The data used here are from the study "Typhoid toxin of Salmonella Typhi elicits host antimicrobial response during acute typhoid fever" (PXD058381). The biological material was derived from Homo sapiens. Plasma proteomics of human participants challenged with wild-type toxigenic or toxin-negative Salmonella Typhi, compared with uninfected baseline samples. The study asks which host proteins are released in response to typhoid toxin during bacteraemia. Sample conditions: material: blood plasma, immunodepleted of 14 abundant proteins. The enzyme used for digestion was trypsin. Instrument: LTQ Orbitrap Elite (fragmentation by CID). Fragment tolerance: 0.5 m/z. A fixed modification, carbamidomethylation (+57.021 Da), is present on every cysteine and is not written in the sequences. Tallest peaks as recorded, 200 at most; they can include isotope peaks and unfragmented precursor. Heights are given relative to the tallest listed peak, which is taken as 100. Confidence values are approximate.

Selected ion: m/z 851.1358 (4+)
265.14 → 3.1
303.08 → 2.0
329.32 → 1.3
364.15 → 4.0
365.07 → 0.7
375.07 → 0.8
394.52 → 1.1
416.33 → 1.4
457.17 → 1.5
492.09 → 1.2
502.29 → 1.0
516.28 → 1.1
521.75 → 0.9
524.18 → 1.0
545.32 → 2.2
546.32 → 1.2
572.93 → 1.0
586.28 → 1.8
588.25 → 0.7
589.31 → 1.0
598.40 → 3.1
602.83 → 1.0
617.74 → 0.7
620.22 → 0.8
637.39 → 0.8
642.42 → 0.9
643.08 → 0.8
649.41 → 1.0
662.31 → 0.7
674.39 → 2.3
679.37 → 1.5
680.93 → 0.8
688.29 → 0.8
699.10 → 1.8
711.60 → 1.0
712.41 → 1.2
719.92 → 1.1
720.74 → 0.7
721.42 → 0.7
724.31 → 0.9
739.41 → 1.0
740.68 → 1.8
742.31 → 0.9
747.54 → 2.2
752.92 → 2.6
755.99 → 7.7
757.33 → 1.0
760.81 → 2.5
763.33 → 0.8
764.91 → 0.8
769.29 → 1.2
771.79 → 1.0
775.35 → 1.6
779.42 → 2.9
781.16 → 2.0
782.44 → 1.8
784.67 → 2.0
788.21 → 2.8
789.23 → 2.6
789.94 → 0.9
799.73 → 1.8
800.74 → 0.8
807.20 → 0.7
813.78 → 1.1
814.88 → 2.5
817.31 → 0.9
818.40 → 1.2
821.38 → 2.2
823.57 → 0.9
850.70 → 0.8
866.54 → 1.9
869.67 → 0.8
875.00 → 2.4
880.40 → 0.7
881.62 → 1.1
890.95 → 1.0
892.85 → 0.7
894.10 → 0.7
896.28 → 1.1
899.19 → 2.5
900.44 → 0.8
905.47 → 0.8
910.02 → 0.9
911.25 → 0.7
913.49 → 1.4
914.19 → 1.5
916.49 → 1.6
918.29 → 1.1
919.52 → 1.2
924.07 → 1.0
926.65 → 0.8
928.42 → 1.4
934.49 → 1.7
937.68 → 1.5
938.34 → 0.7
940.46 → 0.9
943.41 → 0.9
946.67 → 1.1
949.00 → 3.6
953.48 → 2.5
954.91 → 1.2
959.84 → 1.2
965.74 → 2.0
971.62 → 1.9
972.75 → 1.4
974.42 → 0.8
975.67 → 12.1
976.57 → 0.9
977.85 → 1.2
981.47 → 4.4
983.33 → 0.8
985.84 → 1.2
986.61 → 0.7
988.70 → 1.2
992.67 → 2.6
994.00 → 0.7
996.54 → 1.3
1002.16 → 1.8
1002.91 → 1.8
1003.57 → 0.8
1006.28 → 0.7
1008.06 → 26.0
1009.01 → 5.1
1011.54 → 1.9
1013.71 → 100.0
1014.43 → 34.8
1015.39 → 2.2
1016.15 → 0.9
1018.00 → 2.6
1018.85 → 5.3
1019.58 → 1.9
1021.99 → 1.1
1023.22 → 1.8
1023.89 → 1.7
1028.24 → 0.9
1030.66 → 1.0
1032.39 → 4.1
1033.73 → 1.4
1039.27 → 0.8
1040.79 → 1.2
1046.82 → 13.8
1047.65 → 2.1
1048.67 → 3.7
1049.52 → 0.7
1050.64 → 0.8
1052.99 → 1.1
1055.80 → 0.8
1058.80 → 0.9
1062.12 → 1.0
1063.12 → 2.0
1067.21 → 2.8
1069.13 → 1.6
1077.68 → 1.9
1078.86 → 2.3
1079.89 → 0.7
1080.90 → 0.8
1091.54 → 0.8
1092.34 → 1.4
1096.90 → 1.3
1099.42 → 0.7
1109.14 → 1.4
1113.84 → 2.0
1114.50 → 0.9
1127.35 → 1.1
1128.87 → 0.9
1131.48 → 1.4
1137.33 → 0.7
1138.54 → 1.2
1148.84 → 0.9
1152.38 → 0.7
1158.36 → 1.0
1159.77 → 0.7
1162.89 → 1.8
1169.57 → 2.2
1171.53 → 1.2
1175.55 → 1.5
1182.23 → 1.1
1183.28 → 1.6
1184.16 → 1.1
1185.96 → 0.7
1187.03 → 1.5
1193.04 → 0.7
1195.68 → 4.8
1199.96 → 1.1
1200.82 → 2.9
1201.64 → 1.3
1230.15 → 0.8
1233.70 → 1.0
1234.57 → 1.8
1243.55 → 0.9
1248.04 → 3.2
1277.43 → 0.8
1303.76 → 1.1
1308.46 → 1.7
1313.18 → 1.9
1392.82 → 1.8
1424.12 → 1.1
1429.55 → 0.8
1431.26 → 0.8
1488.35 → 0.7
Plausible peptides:
- TYVPPPFSQDLFTFHADM(+15.99)CQSQNEELQR | almost certain, 98%
Modifications: oxidation on M18
Bond coverage: 7 of 27
Protein match: Afamin (AFM, P43652)
Residues: 518-545
Precursor neutral mass: 3400.514 Da
Residues whose order the peaks leave open: T1-Y2, P4-L11, F12-Q22, E25-L26, Q27-R28
Fragment ions:
b(2) 265.14
y(2) 303.08
b(3) 364.15
b(3) iso1 365.07
y(4) 545.32
y(5) 674.39
y(6) 788.21
y(25)+++ 1013.71
y(26)+++ or b(18)-H2O++ 1046.82
y(17)++ 1078.86
y(20)-H2O++ 1248.04